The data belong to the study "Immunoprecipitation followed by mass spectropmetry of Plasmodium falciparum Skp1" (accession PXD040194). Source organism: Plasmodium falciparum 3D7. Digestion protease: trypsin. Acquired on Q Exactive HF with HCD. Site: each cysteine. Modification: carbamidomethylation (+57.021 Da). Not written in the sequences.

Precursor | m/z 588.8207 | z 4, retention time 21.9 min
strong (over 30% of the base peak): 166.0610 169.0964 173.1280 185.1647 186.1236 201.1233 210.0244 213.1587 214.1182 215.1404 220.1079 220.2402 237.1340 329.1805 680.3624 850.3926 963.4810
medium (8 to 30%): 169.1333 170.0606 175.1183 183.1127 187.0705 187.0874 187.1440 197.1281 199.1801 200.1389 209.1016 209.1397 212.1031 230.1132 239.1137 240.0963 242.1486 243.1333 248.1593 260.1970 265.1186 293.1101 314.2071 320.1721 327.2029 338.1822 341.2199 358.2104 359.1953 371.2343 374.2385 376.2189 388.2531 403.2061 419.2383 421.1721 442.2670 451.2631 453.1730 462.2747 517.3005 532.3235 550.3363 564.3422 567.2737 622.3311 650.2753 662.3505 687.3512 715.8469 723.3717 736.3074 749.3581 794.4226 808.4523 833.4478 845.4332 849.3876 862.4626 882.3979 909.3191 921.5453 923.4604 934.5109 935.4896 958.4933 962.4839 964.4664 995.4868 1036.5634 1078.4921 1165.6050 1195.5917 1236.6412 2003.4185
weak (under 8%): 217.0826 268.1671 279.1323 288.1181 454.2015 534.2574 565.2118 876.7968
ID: VHTVLISTQHAEDIKYEQLK [99%]
Modifications: none
Error: +2.2 ppm
Matched intensity: 26%
Backbone bonds with an ion: 15 of 19
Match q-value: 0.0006
Protein: S-adenosylmethionine synthase (PF3D7_0922200, Q7K6A4)
Position in protein: 196-215
Residues the ladder does not order: V1-H2, S7-Q9, L19-K20
Annotated peaks: b2 (237.1340), y5 (680.3624), y2 (260.1970), b3 (338.1822), a2 (209.1397), b3-H2O (320.1721), y6 (808.4523), int(HAED) (453.1730), y4 (517.3005), int(YEQ) (421.1721), y11++ (687.3512), b4-H2O (419.2383), int(TVL) (314.2071), b5 (550.3363), y14++ (845.4332), y7 (921.5453), y9 (1165.6050), int(HTVL) (451.2631), y5-H2O (662.3505), y3-NH3 (371.2343), y10 (1236.6412), y16++ (958.4933), b5-H2O (532.3235), y3 (388.2531), y8 (1036.5634), int(STQH) (454.2015), int(YEQL) (534.2574)